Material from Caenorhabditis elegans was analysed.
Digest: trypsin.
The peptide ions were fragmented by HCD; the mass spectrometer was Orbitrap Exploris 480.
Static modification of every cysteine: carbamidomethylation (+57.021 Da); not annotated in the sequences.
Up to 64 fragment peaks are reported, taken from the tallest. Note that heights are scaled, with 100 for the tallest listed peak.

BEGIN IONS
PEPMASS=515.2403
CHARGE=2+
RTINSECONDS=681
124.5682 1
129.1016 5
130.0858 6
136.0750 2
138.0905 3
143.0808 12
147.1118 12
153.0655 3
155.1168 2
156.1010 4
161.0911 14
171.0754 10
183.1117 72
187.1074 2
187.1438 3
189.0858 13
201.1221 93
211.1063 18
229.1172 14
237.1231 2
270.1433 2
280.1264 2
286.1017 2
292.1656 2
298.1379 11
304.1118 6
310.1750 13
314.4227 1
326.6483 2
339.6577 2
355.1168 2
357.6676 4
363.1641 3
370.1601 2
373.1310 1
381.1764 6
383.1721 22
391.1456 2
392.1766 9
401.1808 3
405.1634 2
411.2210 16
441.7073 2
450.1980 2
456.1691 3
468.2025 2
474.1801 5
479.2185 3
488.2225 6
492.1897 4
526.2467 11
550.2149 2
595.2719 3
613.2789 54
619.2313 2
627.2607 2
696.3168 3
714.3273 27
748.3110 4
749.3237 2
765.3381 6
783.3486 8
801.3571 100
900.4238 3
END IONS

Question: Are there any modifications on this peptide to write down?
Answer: No modifications to list.

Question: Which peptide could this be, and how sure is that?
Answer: EVSTSDTYK 0.99

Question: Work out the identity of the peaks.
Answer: 147.1118 = y1 | 310.1750 = y2 | 411.2210 = y3 | 526.2467 = y4 | 613.2789 = y5 | 714.3273 = y6 | 357.6676 = y6++ | 801.3571 = y7 | 401.1808 = y7++ | 900.4238 = y8 | 229.1172 = b2 | 129.1016 = y1-H2O | 130.0858 = y1-NH3 | 292.1656 = y2-H2O | 595.2719 = y5-H2O | 696.3168 = y6-H2O | 783.3486 = y7-H2O | 392.1766 = y7-H2O++ | 441.7073 = y8-H2O++ | 211.1063 = b2-H2O | 298.1379 = b3-H2O | 201.1221 = a2 | 161.0911 = int ST-CO | 171.0754 = int ST-H2O | 187.1074 = int VS | 189.0858 = int ST | 286.1017 = int TSD-H2O | 304.1118 = int TSD | 391.1456 = int STSD | 136.0750 = Imm-Y

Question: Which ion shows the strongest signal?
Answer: m/z 801.3571 corresponds to y7, i.e. the last 7 residues (STSDTYK), charge 1+.

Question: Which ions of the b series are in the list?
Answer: b2.

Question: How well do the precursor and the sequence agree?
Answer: Theory gives m/z 515.2404; the error is then -0.2 ppm.